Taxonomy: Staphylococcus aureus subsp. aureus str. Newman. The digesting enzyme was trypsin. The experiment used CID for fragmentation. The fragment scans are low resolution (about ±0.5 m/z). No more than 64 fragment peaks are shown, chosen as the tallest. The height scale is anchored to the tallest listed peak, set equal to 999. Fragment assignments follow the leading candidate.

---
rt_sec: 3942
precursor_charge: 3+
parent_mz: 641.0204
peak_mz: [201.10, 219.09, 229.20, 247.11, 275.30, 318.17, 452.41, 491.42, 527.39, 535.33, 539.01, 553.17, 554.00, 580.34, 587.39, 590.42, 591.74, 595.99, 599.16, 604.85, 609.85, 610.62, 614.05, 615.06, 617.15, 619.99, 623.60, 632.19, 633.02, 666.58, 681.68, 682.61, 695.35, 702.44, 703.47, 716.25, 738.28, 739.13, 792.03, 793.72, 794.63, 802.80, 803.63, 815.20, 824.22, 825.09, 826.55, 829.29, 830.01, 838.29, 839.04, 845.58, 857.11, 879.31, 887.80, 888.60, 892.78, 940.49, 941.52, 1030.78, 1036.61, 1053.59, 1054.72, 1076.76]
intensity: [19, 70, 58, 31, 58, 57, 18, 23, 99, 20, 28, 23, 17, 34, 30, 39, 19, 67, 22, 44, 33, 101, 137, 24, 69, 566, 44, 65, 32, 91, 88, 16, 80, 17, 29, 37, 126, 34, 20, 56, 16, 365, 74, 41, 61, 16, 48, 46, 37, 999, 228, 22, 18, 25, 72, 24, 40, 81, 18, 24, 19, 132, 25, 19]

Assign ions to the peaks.
275.30: y2 +KK
491.42: y4 +TD
590.42: y5 +V
703.47: y6 +L
539.01: y9++ +PYI
617.15: y10++ +R
681.68: y11++ +E
738.28: y12++ +L
802.80: y13++ +E
838.29: y14++ +A
247.11: b2 +M(+15.99)V
318.17: b3 +A
845.58: b7
609.85: b10++ +PYI
666.58: b11++ +L
219.09: a2

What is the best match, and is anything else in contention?
- M(+15.99)VAELERPYILVTDKK, probability 99%

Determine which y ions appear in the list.
y2, y4, y5, y6, y9, y10, y11, y12, y13 and y14.